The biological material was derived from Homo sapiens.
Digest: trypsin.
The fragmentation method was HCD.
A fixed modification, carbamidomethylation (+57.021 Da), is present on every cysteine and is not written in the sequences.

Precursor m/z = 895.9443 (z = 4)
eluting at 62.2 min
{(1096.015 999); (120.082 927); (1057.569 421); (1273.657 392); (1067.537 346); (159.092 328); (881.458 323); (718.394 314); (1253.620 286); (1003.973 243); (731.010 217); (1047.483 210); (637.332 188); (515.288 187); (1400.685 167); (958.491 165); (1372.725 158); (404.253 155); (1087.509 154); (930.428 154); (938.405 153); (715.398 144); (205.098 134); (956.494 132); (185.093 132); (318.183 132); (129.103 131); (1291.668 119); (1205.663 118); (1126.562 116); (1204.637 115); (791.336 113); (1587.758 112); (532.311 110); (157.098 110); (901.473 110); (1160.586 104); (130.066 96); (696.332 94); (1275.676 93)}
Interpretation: FGIFIHWGVFSVPSFGSEWFWWYWQKEK (very strong, 99%)
PTMs: none
Formula: C184H230N38O38
Mass error: +6.9 ppm
Matched intensity: 88%
Backbone bonds with an ion: 19 of 27
From protein: Plasma alpha-L-fucosidase (FUCA2, Q9BTY2)
Protein's organism: Homo sapiens
Precursor neutral mass: 3579.748 Da
Stretches of unproven order: F1-G2, F4-H6, G16-W19, K26-K28
Fragment matches:
120.082  immonium F
129.103  y1-H2O
130.066  y2-NH3++
157.098  int(GV)
159.092  immonium W
185.093  int(PS)
205.098  b2
318.183  b3
404.253  y3
515.288  y4-NH3
532.311  y4
637.332  b11-H2O++
715.398  b6
718.394  y5
731.010  y16+++
881.458  y6
901.473  b7
930.428  y13++
958.491  b8
1003.973  y14++
1047.483  y15++
1057.569  b9
1067.537  y7
1087.509  y16-NH3++
1096.015  y16++
1204.637  b10
1253.620  y8
1273.657  b11-H2O
1291.668  b11
1372.725  b12-H2O
1400.685  y9